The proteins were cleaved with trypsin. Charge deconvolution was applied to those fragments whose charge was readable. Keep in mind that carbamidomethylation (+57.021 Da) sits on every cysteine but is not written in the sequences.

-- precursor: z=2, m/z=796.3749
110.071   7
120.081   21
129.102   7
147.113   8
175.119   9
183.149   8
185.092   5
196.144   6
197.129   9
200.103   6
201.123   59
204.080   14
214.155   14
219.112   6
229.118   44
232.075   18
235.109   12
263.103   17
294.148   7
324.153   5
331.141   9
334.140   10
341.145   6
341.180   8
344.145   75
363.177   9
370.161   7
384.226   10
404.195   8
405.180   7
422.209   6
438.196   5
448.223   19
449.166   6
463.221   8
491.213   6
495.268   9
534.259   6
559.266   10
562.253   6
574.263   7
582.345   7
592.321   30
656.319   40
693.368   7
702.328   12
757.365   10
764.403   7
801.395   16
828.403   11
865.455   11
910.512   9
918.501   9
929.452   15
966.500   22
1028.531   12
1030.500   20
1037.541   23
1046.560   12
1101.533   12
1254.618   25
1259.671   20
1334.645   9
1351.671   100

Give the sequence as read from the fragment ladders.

A precursor at m/z 796.3749 with charge 2+ means a neutral mass of 1590.735 Da.

We read the y series from the C-terminus, starting from water plus a proton (19.018):
y1 147.113: +128.095 = K
y2 294.148: +147.035 = M(+15.99)
y3 422.209: +128.061 = Q
y4 559.266: +137.057 = H
y5 656.319: +97.053 = P
y6 757.365: +101.046 = T
y7 828.403: +71.038 = A
y8 929.452: +101.049 = T
y9 1030.500: +101.048 = T
y10 1101.533: +71.033 = A
Whole peptide (MH+) minus the last y ion: 490.21 = a gap that this step does not resolve

b series, N-terminal residue first, counted from a proton (1.007):
b2 229.118: +228.111 = possibly D + L/I, or E + V, or M + P
b3 344.145: +115.027 = D
b4 491.213: +147.068 = F
b5 562.253: +71.040 = A

Result: {228.111}DFATTATPHQM[Oxidation]K, incomplete where a mass is shown.

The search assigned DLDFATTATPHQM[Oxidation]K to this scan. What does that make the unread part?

Gap 228.111 -> DL (228.111)
Calculated mass 1590.735 Da; observed 1590.735 Da.

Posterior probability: 99%
Peak identities: imm. H at 110.071, imm. F at 120.081, y1-18 at 129.102, y1 at 147.113, a2 at 201.123, b2 at 229.118, y2 at 294.148, int DFA at 334.140, b3 at 344.145, int PHQ at 363.177, y3-18 at 404.195, y3-17 at 405.180, y3 at 422.209, a4 at 463.221, b4 at 491.213, y4-64 at 495.268, a5 at 534.259, y4 at 559.266, b5 at 562.253, y5-64 at 592.321, y5 at 656.319, y6-64 at 693.368, y6 at 757.365, y7-64 at 764.403, y7 at 828.403, y8-64 at 865.455, y8 at 929.452, y9-64 at 966.500, y9 at 1030.500, y10-64 at 1037.541, y10 at 1101.533